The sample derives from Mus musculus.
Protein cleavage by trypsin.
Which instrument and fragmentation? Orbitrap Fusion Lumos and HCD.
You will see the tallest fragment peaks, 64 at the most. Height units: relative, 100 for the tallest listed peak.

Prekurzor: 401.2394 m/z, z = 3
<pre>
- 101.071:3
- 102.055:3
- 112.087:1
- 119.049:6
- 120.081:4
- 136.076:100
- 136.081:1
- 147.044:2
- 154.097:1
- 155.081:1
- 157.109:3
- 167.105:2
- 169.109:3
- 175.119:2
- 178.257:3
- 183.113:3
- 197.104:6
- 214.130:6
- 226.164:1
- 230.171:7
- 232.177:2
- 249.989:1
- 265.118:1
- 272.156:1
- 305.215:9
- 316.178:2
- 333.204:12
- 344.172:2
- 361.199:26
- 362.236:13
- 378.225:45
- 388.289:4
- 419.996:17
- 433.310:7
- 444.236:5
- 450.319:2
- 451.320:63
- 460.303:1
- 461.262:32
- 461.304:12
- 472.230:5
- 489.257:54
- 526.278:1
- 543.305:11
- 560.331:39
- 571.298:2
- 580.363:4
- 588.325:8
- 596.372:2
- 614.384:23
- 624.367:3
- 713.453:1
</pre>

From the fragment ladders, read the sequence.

For precursor m/z 401.2394 and charge 3+: neutral mass 1200.696 Da.

y ladder from the C-terminus, baseline water + proton = 19.018:
y1 451.320: +432.302 = K(+304.21)
y2 614.384: +163.064 = Y
y3 713.453: +99.069 = V
MH+ - last y ion: 488.25 = a gap, not read here

The b ions, taken from the N-terminus, build up from a proton (1.007):
b2 214.130: +213.123 = a gap (could be G + R, or N + V, in either order)
b3 361.199: +147.069 = F
b4 489.257: +128.058 = Q
b5 588.325: +99.068 = V
Last b ion to whole peptide (MH+, less water): 595.37 = a gap (could be K(+304.21) + Y, in either order)

That gives <gap 213.123>FQVYK[TMTpro]; these steps do not settle the rest.

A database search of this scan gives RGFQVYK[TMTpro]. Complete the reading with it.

- RG: calculated 213.123, observed 213.123
Peptide mass: 1200.694 Da (calculated).

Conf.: near certain, 98%
Labelled peaks:
136.08: immonium Y
451.32: y1
489.26: b4
560.33: a5
461.26: a4
361.20: b3
614.38: y2
333.20: a3
305.22: tag ion
588.33: b5
433.31: y1-H2O
214.13: b2
197.10: b2-NH3
472.23: b4-NH3
120.08: immonium F
101.07: immonium Q
344.17: b3-NH3
596.37: y2-H2O
571.30: b5-NH3
713.45: y3
226.16: y1^2+
112.09: immonium R-NH3